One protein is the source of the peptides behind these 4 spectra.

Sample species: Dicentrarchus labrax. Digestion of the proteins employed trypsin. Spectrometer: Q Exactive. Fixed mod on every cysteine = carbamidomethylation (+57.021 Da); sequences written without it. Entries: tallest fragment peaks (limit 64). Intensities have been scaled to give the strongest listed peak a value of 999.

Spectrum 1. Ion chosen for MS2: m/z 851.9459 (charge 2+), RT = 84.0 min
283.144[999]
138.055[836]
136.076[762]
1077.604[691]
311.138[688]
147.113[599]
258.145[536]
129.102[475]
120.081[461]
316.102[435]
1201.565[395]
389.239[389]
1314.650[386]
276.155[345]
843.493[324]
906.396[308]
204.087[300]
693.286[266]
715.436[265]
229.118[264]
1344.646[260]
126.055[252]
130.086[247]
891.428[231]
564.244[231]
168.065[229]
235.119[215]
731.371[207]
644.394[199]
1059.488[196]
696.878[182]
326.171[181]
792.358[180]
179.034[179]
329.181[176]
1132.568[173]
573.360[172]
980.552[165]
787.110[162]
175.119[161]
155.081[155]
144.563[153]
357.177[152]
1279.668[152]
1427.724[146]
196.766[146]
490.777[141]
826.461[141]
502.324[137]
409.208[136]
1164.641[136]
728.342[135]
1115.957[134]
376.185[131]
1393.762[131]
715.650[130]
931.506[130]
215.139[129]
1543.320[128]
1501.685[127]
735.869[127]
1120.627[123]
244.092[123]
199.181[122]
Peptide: YFLDSPHQAAAILEK
Conf.: secure
Annotation: 283.14 is a2, 136.08 is imm. Y, 1077.60 is y10, 311.14 is b2, 147.11 is y1, 258.15 is y2-18, 129.10 is y1-18, 120.08 is imm. F, 1201.57 is b11, 389.24 is y3, 1314.65 is b12, 276.16 is y2, 843.49 is y8, 715.44 is y7, 229.12 is int(LD), 130.09 is y1-17, 235.12 is int(PH), 644.39 is y6, 1059.49 is b9, 696.88 is y13^2, 573.36 is y5, 980.55 is y9, 1279.67 is y12, 1427.72 is b13, 490.78 is y9^2, 826.46 is y8-17, 502.32 is y4, 1164.64 is y11, 376.19 is int(FLD)

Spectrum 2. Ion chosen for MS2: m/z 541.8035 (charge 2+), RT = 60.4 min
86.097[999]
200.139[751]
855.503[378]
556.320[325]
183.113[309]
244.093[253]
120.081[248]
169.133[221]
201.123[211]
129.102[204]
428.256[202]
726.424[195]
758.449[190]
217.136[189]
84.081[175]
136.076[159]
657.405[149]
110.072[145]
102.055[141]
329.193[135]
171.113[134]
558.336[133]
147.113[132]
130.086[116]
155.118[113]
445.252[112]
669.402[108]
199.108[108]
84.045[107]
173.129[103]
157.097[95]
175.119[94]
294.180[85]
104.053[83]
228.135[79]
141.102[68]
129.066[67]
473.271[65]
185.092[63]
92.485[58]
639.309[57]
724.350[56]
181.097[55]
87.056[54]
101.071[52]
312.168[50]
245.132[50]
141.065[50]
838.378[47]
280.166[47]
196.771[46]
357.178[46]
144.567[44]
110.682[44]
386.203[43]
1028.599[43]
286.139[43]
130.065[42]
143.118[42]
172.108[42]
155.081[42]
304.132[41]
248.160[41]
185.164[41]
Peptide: AGDLGLGAVPGR
Conf.: secure
Annotation: 86.10 is imm. L/I, 556.32 is y6, 244.09 is b3, 428.26 is y4, 726.42 is y8, 329.19 is y3, 669.40 is y7, 175.12 is y1, 228.14 is int(GLG), 129.07 is b2, 101.07 is a2, 312.17 is y3-17, 357.18 is b4, 286.14 is int(GDL)

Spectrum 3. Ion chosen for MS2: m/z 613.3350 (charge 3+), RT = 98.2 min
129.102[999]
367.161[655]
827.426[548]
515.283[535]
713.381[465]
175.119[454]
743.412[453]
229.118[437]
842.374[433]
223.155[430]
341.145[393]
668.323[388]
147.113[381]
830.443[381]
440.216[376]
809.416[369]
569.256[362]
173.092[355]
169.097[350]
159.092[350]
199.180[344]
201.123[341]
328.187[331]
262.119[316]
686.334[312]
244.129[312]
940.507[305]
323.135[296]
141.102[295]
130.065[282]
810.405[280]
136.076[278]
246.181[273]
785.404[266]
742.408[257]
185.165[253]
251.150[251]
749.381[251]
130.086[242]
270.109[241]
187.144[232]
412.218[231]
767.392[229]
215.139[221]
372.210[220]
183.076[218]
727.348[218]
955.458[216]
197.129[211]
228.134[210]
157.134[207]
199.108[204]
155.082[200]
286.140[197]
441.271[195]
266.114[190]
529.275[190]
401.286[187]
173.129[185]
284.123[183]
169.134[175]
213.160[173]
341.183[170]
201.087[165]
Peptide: EATGVEVVLINTPPGDVK
Conf.: secure
Annotation: 129.10 is y1-18, 367.16 is int(PPGD), 827.43 is y8, 515.28 is y5, 713.38 is y7, 341.15 is b4-18, 668.32 is b7-18, 147.11 is y1, 440.22 is b5-18, 809.42 is y8-18, 569.26 is b6-18, 173.09 is a2, 328.19 is int(VEV), 686.33 is b7, 940.51 is y9, 810.41 is y8-17, 246.18 is y2, 785.40 is b8, 130.09 is y1-17, 270.11 is int(PGD), 767.39 is b8-18, 183.08 is b2-18, 286.14 is int(GVE), 441.27 is int(EVVL), 284.12 is b3-18, 201.09 is b2

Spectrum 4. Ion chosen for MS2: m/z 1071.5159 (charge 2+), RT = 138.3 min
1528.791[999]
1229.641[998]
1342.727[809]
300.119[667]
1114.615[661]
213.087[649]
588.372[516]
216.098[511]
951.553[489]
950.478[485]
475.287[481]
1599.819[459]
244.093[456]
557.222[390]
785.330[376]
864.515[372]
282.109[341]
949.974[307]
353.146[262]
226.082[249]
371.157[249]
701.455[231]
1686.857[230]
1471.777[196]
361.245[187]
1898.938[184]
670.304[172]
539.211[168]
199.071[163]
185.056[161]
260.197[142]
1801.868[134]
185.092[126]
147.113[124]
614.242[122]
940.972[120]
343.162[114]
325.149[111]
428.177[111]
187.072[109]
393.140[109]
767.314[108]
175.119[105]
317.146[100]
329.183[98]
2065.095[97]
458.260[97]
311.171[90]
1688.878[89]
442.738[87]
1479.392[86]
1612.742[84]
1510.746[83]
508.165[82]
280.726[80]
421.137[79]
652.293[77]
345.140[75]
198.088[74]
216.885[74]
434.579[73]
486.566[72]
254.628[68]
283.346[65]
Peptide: NEPDSAGELDYSYLLNTLK
Conf.: secure
Annotation: 1528.79 is y13, 1229.64 is y10, 1342.73 is y11, 300.12 is int(PDS), 1114.62 is y9, 213.09 is int(PD), 588.37 is y5, 216.10 is a2, 951.55 is y8, 950.48 is y17^2+i, 475.29 is y4, 1599.82 is y14, 244.09 is b2, 557.22 is int(PDSAGE), 864.52 is y7, 282.11 is int(PDS-18), 949.97 is y17^2, 226.08 is b2-18, 371.16 is int(PDSA), 701.46 is y6, 1686.86 is y15, 1471.78 is y12, 361.25 is y3, 1898.94 is y17, 260.20 is y2, 185.09 is int(PD-28), 147.11 is y1, 614.24 is b6, 940.97 is y17-18^2, 428.18 is int(PDSAG), 187.07 is int(GE), 329.18 is int(LNT), 458.26 is y4-17, 311.17 is int(LNT-18), 345.14 is int(SAGE)

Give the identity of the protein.
Putative hydroxypyruvate isomerase (hyi, A0A8P4GHF6).

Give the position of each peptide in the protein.
EATGVEVVLINTPPGDVK (53-70), AGDLGLGAVPGR (71-82), YFLDSPHQAAAILEK (161-175), NEPDSAGELDYSYLLNTLK (220-238).

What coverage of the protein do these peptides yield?
24% of the sequence (64 out of 271 residues).